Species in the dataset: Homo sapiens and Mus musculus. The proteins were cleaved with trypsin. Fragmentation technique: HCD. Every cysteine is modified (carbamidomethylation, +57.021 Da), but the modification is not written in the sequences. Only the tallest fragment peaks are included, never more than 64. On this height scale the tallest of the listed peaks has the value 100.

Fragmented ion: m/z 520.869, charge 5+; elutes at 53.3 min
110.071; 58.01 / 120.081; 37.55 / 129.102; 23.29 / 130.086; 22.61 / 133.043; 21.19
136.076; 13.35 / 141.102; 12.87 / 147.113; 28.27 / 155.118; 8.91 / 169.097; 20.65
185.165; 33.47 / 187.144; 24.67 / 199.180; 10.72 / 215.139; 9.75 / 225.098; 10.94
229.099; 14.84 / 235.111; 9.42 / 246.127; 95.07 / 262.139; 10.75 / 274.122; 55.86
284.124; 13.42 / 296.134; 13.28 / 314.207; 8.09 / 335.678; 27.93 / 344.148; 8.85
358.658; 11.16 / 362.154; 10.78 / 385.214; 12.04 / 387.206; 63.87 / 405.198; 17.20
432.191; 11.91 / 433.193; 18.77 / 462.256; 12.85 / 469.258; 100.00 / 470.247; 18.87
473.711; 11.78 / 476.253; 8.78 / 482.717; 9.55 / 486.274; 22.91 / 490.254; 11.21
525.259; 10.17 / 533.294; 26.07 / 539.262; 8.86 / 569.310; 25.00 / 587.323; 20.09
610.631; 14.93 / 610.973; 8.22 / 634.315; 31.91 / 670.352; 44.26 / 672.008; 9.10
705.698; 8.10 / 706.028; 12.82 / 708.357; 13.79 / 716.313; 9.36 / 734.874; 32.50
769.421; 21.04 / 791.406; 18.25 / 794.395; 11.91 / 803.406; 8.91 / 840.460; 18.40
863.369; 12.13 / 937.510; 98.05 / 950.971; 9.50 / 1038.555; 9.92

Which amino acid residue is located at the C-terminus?
It is lysine (K).

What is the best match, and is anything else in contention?
CLLVTLASHHPADFTPAVHASLDK
Match probability: 0.99

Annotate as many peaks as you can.
469.258 y9^2
937.510 y9
246.127 a2
387.206 b3
110.071 imm. H
274.122 b2
670.352 y6
120.081 imm. F
734.874 y14^2
634.315 y18^3
147.113 y1
335.678 y6^2
533.294 y5
569.310 b5-H2O
187.144 int. TL-CO
129.102 y1-H2O
486.274 b4
130.086 y1-NH3
133.043 a1
769.421 y7
169.097 int. PA
587.323 b5
433.193 int. ASHH
840.460 y8
610.631 y17^3
708.357 b13^2
284.124 int. PAD
296.134 int. ASH
141.102 int. PA-CO
462.256 y4
706.028 y20^3 isotope
385.214 y7^2
794.395 y15-H2O^2
490.254 y14^3
225.098 int. SH
362.154 int. SHH
262.139 y2
1038.555 y10
215.139 int. TL
950.971 y18^2
672.008 y19^3
803.406 y15^2
344.148 int. SHH-H2O
705.698 y20^3
314.207 int. LVT

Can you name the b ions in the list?
b2, b3, b4, b5 and b13.

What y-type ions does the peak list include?
y1, y2, y4, y5, y6, y7, y8, y9, y10, y14, y15, y17, y18, y19 and y20.

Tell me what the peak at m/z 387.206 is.
m/z: 387.206 | Ion: b3 | Description: the first 3 residues (CLL), charge 1+